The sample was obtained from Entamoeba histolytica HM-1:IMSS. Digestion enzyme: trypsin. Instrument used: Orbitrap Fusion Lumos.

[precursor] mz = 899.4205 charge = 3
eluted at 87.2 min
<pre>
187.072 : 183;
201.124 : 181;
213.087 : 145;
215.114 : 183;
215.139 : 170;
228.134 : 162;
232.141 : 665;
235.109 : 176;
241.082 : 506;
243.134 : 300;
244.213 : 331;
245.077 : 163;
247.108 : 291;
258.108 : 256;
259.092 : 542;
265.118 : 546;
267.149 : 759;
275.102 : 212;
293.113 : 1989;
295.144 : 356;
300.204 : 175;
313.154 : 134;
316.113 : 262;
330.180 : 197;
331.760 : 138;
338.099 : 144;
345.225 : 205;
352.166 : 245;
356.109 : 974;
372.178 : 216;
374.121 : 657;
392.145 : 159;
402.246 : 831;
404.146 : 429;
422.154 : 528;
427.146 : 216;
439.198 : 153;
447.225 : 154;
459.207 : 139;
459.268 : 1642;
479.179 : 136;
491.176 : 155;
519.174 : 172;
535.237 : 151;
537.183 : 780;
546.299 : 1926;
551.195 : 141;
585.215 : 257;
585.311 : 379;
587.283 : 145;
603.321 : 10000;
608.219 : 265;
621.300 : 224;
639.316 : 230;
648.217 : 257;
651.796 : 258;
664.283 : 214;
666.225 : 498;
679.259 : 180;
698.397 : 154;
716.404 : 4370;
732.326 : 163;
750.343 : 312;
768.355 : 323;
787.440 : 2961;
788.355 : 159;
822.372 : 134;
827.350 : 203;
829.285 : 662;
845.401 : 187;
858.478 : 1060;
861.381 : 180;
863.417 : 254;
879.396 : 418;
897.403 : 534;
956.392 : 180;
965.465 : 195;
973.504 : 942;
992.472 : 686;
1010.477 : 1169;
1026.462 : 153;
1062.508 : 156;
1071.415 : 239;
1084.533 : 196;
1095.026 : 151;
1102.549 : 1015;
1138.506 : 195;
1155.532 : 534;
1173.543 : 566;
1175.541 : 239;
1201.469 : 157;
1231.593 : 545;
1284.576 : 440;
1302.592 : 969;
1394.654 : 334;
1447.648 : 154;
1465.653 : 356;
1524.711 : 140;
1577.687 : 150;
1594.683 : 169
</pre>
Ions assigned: y2 232.141, y3 345.225, y4 402.246, y5 459.268, y6 546.299, y7 603.321, y8 716.404, y9 787.440, y10 858.478, y11 973.504, y12 1102.549, y13 1231.593, y14 1394.654, b2 295.144, b3 352.166, b4 439.198, b6 639.316, b7 768.355, b8 897.403, b9 1010.477, b10 1173.543, b11 1302.592, b12 1465.653, b13 1594.683, y2-NH3 215.114, y7-H2O 585.311, y8-H2O 698.397, y12-H2O 1084.533, b6-H2O 621.300, b7-H2O 750.343, b8-H2O 879.396, b9-H2O 992.472, b10-H2O 1155.532, b11-H2O 1284.576, b12-H2O 1447.648, a2 267.149, int. DA 187.072, int. SI 201.124, int. IE-CO 215.139, int. GGL 228.134, int. EE-H2O 241.082, int. IE 243.134, int. ED 245.077, int. DAA 258.108, int. EE 259.092, int. YE-CO 265.118, int. YE-H2O 275.102, int. YE 293.113, int. EDA 316.113, int. EED-H2O 356.109, int. IEE 372.178, int. EED 374.121, int. EYE-H2O 404.146, int. EYE 422.154, int. SIEE 459.207, int. EELY 535.237, int. YEED 537.183, int. EYEE 551.195, int. YEYE 585.215
Potential peptides:
#1 FFGSSIEELYEYEEDAALGSGGLGR [near certain]
Mods: none; Protein: Alpha-1,4 glucan phosphorylase (EHI_138380, C4M3I0); Protein's organism: Entamoeba histolytica; Observed mass: 2695.240 Da; Order not fixed by the main ion series: S5-I6, G24-R25